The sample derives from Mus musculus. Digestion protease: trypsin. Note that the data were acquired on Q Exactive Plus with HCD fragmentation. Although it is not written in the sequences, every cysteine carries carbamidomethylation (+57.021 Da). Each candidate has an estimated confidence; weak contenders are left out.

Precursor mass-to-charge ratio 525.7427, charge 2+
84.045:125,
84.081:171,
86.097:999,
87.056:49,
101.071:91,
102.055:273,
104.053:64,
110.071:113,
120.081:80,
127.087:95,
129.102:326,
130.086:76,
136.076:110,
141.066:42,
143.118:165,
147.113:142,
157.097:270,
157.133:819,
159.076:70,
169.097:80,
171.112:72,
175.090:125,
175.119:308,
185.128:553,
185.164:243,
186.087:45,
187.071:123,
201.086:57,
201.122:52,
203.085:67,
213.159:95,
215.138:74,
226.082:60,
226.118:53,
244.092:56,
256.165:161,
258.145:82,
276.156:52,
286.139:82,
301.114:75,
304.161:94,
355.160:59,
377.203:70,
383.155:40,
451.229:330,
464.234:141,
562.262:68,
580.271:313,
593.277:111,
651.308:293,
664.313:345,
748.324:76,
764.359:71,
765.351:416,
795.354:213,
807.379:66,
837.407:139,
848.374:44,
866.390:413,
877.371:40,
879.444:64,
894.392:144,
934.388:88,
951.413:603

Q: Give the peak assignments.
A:
84.045	immonium E-H2O
87.056	immonium N
102.055	immonium E
120.081	immonium F
129.102	a2+
157.097	b2+
175.119	y1+
258.145	a3+
286.139	b3+
301.114	int. GEN
304.161	y2+
383.155	b4-NH3+
451.229	y3+
562.262	y4-H2O+
580.271	y4+
651.308	y5+
748.324	y6-NH3+
765.351	y6+
877.371	y7-NH3+
894.392	y7+
934.388	y8-NH3+
951.413	y8+

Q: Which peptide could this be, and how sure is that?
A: {"VGENAEFER": "90%"}

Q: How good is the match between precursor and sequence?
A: A theoretical m/z of 525.7462 puts the error at -6.6 ppm.

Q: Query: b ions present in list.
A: b2 and b3.

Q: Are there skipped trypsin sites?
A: It has none.